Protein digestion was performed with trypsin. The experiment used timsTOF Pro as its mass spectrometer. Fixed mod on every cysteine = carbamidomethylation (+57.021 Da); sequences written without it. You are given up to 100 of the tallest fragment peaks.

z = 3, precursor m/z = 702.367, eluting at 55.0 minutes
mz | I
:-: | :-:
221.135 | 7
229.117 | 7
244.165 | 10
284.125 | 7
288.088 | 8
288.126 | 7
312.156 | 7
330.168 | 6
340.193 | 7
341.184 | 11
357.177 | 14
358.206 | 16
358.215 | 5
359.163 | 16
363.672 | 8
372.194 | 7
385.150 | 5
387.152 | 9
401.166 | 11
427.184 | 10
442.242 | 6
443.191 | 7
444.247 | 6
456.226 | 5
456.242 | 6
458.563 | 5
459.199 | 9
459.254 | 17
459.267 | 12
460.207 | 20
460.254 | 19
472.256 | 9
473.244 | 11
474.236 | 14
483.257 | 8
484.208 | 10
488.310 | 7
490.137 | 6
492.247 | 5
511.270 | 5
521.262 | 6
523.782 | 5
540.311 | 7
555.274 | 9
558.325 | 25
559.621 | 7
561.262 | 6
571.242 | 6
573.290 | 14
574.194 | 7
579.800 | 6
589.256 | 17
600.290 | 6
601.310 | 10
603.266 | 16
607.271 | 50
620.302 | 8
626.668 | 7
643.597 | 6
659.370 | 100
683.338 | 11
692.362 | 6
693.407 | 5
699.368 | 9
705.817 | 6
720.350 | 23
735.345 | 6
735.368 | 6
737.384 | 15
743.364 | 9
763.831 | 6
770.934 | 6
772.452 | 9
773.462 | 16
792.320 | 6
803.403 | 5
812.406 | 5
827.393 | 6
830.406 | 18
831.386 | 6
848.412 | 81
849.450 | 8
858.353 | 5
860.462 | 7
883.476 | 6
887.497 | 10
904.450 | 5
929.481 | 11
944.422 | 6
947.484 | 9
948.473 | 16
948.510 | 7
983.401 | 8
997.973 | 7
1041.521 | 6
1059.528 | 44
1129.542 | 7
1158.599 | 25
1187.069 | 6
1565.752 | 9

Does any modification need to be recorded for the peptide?
No modifications to list.

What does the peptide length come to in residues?
Residue count: 20.

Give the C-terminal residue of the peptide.
K = lysine.

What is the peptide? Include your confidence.
FTGSVDIQVVGDDLTVTNPK
Estimated confidence: firm

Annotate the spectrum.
[(244.165, "y(2)"), (358.206, "y(3)"), (459.254, "y(4)"), (558.325, "y(5)"), (659.370, "y(6)"), (772.452, "y(7)"), (887.497, "y(8)"), (444.247, "y(8)^2"), (1059.528, "y(10)"), (1158.599, "y(11)"), (579.800, "y(11)^2"), (492.247, "b(5)"), (607.271, "b(6)"), (720.350, "b(7)"), (848.412, "b(8)"), (947.484, "b(9)"), (341.184, "y(3)-17"), (540.311, "y(5)-18"), (1041.521, "y(10)-18"), (521.262, "y(10)-18^2"), (474.236, "b(5)-18"), (589.256, "b(6)-18"), (830.406, "b(8)-18"), (831.386, "b(8)-17"), (929.481, "b(9)-18"), (692.362, "a(7)"), (229.117, "int. DI"), (312.156, "int. DLT-18"), (330.168, "int. DLT"), (357.177, "int. DIQ"), (387.152, "int. VGDD"), (401.166, "int. GDDL"), (456.242, "int. VDIQ")]

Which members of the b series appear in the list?
b5, b6, b7, b8 and b9.

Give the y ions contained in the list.
y2, y3, y4, y5, y6, y7, y8, y10 and y11.

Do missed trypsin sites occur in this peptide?
None were missed.